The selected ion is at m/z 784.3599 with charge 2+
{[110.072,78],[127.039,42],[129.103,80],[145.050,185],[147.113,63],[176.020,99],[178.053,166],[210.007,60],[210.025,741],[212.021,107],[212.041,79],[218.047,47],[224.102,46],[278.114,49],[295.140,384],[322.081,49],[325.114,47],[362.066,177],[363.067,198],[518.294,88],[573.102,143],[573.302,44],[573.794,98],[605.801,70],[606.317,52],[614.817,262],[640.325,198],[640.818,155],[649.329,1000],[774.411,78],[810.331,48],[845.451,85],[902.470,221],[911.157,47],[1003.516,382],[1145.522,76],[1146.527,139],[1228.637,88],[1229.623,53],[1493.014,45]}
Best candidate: no confident match

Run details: Sample from Nicotiana tabacum. The spectra were recorded on Q Exactive.